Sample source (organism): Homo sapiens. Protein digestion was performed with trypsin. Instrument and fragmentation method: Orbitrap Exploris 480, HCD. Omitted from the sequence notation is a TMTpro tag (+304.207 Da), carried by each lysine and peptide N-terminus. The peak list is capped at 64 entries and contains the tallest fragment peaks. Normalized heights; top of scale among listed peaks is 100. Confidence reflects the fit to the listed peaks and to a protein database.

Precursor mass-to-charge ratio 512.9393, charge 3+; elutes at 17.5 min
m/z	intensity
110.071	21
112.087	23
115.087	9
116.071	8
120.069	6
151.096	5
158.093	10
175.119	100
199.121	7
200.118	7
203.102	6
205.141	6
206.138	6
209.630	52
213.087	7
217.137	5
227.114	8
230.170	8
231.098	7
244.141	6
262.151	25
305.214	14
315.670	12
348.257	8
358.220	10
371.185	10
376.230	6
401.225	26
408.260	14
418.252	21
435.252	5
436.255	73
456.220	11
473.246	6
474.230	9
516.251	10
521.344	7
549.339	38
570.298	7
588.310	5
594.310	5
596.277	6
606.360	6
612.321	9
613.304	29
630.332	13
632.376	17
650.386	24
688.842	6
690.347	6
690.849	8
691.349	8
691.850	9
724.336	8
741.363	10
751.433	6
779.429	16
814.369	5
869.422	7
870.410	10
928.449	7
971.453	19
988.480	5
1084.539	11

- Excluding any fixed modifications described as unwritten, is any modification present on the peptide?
  Nope.

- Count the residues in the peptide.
  10 residues long.

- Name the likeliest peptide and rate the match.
  MITEQPDSRR
Probability correct: 0.99
Close rivals: n/a

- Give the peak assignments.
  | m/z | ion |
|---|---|
| 112.087 | imm R-17 |
| 158.093 | y1-17 |
| 175.119 | y1 |
| 203.102 | internal TE-28 |
| 209.630 | y3(2+) |
| 213.087 | internal PD |
| 231.098 | internal TE |
| 244.141 | internal SR |
| 305.214 | tag ion |
| 315.670 | y5(2+) |
| 371.185 | y6-17(2+) |
| 401.225 | y3-17 |
| 408.260 | a1 |
| 418.252 | y3 |
| 436.255 | b1 |
| 456.220 | internal PDSR |
| 516.251 | y4-17 |
| 521.344 | a2 |
| 549.339 | b2 |
| 612.321 | y5-18 |
| 613.304 | y5-17 |
| 630.332 | y5 |
| 632.376 | b3-18 |
| 650.386 | b3 |
| 741.363 | y6-17 |
| 751.433 | a4 |
| 779.429 | b4 |
| 869.422 | y7-18 |
| 870.410 | y7-17 |
| 971.453 | y8-17 |
| 988.480 | y8 |
| 1084.539 | y9-17 |

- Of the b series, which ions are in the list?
  b1, b2, b3 and b4.

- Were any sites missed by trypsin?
  n = 1; after R9.

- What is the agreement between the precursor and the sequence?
  Referenced to the computed m/z of 512.9423, the error is -5.8 ppm.